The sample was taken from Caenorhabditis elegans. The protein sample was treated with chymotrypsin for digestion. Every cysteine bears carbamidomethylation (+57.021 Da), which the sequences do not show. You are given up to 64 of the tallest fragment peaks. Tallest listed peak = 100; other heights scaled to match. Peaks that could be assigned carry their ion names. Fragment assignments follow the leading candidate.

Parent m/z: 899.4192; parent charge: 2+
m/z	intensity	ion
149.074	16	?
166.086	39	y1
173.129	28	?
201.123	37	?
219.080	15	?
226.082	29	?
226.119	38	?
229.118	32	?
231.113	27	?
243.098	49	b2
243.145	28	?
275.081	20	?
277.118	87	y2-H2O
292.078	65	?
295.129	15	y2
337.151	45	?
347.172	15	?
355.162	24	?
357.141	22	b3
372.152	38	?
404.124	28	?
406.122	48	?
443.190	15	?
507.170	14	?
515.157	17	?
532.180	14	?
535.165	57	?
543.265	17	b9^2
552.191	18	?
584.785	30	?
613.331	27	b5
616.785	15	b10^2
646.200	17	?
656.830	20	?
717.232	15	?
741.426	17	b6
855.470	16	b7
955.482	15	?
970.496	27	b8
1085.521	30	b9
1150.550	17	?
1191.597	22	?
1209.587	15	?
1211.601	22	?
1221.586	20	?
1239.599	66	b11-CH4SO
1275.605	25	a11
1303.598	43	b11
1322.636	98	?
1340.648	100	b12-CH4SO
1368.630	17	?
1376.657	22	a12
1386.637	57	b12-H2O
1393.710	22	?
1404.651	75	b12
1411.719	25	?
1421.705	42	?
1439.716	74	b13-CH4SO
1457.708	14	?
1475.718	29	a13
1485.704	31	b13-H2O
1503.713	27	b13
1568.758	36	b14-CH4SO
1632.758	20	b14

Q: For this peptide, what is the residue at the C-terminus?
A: Phenylalanine (F).

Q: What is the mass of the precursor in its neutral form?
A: Neutral mass: 1796.824 Da; formula: (m/z − 1.00728) × 2.

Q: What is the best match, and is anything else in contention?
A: {"[Acetyl]-AENKKKNDDM[Oxidation]ATVEF": "99%"}

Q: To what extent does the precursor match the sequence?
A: Error in ppm: -0.7 (calculated m/z 899.4198).